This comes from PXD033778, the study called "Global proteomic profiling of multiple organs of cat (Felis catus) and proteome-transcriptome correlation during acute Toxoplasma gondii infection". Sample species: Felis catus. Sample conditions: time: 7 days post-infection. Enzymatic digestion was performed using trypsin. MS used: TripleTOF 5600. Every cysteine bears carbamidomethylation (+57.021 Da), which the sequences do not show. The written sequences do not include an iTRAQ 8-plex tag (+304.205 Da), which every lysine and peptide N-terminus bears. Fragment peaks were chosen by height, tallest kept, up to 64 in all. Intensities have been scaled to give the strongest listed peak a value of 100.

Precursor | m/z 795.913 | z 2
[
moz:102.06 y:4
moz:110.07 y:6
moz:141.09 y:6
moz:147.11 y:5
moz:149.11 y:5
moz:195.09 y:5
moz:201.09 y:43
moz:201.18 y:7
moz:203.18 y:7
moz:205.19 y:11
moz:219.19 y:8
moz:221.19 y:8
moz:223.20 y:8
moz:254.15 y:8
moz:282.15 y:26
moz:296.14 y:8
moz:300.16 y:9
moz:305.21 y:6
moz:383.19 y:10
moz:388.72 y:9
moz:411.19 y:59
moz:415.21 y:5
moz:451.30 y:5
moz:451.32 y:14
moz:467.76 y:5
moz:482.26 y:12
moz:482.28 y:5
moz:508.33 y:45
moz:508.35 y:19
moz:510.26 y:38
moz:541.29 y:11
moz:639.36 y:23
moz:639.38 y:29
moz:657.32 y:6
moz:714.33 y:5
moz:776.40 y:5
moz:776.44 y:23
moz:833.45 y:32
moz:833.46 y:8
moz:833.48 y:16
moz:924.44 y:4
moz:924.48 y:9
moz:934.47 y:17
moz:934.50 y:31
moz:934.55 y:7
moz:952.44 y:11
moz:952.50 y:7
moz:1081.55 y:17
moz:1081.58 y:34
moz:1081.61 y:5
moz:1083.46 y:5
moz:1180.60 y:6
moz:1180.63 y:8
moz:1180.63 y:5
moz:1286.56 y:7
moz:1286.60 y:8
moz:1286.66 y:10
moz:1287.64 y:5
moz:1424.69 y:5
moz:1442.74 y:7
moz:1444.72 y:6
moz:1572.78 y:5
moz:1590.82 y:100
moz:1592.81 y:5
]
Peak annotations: y1+ 451.32, y2+ 508.35, y3+ 639.38, b5+ 952.44, precursor+ 1590.82, imm(E) 102.06
Potential peptides:
* EYEPEMGK, good
Modifications: only the fixed ones
Monoisotopic mass: 1589.8221 Da
Share of listed intensity explained: 20%
Bond coverage: 3 of 7
Residues whose order the peaks leave open: E1-E5